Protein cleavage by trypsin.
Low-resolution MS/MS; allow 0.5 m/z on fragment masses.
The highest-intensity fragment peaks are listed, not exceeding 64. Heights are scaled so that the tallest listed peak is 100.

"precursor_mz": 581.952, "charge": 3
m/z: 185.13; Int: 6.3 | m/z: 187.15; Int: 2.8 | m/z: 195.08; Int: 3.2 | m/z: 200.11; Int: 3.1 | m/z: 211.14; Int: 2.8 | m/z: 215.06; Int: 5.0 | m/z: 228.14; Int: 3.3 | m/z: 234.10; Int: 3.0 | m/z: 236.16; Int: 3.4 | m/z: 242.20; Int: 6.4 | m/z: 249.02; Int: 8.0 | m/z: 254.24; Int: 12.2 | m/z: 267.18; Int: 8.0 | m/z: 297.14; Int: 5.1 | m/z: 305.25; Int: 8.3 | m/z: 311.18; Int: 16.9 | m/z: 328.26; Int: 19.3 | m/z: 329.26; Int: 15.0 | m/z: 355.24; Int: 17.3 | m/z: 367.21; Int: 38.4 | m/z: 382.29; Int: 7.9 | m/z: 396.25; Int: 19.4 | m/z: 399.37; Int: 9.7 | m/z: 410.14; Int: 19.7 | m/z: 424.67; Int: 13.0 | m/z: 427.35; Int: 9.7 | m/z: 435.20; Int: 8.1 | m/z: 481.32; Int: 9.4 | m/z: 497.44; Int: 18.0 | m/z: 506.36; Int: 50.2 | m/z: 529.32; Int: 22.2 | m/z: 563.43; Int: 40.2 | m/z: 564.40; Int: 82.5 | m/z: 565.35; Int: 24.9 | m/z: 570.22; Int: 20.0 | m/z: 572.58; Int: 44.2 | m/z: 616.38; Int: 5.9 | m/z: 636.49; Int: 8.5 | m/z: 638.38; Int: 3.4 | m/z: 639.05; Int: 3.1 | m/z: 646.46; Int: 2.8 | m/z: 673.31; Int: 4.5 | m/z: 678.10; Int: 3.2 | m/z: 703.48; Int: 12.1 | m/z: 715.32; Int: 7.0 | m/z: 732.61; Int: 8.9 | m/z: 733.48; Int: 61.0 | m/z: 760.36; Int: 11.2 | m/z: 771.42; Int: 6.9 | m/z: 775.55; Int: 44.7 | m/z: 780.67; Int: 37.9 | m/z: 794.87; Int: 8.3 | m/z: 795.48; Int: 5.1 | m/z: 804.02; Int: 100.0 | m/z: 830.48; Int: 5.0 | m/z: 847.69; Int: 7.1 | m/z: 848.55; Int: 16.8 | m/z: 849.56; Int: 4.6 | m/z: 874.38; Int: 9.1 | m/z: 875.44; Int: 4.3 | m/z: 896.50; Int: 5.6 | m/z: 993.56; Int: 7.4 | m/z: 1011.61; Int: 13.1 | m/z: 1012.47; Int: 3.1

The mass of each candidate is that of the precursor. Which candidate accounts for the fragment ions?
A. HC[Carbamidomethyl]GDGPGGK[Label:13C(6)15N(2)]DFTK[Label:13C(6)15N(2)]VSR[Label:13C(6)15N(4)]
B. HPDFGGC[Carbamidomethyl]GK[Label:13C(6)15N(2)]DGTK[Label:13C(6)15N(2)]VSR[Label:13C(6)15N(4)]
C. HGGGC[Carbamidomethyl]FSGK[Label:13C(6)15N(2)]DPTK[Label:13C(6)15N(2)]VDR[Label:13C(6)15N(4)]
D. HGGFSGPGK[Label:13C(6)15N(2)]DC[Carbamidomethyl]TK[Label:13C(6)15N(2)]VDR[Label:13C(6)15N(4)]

Best fit: C
The b and y ion matches total 6 for A, 7 for B, 21 for C and 9 for D.

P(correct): 99%
Explained peaks: 185.13 y1 | 195.08 b2 | 234.10 b3-H2O | 367.21 y6++ | 382.29 y3-NH3 | 399.37 y3 | 497.44 b10-H2O++ | 506.36 b10++ | 616.38 b6 | 636.49 y5 | 638.38 y11++ | 673.31 b13++ | 703.48 b7 | 733.48 y6 | 760.36 b8 | 771.42 b15-H2O++ | 775.55 y14++ | 780.67 b15++ | 804.02 y15++ | 830.48 y7-H2O | 848.55 y7 | 849.56 y7 iso1 | 896.50 b9 | 993.56 b10-H2O | 1011.61 b10 | 1012.47 b10 iso1